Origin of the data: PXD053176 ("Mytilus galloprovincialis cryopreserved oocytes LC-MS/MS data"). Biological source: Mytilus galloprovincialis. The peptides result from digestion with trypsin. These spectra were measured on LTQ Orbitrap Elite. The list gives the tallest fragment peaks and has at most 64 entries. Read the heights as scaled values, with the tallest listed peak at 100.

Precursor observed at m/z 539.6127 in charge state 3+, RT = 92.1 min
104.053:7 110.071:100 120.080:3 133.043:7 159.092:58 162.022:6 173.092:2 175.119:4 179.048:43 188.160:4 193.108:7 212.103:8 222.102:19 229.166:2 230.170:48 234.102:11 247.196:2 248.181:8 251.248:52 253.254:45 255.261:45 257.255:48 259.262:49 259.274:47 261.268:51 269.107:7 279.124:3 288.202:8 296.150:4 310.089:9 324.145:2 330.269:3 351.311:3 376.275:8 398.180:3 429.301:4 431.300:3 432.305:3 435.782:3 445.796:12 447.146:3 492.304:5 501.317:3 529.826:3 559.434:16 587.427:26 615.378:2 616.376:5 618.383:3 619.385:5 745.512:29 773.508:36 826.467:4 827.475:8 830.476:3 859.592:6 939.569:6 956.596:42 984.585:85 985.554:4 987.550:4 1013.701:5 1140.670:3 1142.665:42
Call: (+229.16)-K(+229.16)WPNWHMC(+57.02)
Est. probability: 85%
PTMs: a TMT 6/10/11-plex tag on the N-terminus, a TMT 6/10/11-plex tag on K1 and carbamidomethylation on C8 | Calculated mass: 1615.8158 Da | Error: +0.3 ppm | Explained intensity: 35% | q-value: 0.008 | From protein: Uncharacterized protein (MGAL_10B015329, A0A8B6FEK6) | Residues: 136-143 | Organism: Mytilus galloprovincialis | Residues whose order the peaks leave open: N4-W5
Assignments: 104.053 [imm(M)], 110.071 [imm(H)], 133.043 [imm(C(cam))], 159.092 [imm(W)], 179.048 [y1], 230.170 [whole tag], 310.089 [y2], 398.180 [int. WPN], 435.782 [b3++], 447.146 [y3], 559.434 [a1], 587.427 [b1], 745.512 [a2], 773.508 [b2]